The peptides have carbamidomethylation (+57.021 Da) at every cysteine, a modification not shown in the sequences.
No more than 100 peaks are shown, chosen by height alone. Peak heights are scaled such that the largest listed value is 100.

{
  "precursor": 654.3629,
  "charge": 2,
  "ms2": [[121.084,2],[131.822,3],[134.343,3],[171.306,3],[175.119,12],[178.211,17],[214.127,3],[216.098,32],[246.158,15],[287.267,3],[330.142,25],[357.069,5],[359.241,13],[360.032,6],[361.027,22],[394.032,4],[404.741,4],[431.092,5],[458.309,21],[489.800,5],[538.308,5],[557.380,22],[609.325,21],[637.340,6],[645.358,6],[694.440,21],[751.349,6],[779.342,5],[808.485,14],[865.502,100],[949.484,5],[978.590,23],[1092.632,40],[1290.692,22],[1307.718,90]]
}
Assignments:
y1: 175.119
y2: 246.158
y3: 359.241
y4: 458.309
y5: 557.380
y6: 694.440
y7: 808.485
y7(2+): 404.741
y8: 865.502
y9: 978.590
y9(2+): 489.800
y10: 1092.632
b2: 216.098
b3: 330.142
b7: 751.349
b9: 949.484
y10-NH3(2+): 538.308
precursor-H2O(2+): 645.358
precursor: 1307.718
Best match: TNNLGNHVVIAR
Confidence: almost certain, 99%
Alternatives: none
Molecular formula: C55H94N20O17
Calculated mass: 1306.7106 Da
Mass error: +0.5 ppm
Share of listed intensity explained: 78%
Bond coverage: 10 of 11
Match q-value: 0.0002
Order taken from the database: T1-N2

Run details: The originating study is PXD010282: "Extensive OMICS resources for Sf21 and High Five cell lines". Species listed for the study: Spodoptera frugiperda and Trichoplusia ni. Recorded for this sample: strain: High Five; material: cells; extract: tryptic peptides, high pH reversed-phase prefractionated; method: MaxQuant Andromeda peak list, HCD FTMS. Enzymatic digestion was performed using trypsin. Fragment peaks have been charge-reduced to 1+ wherever their charge could be determined.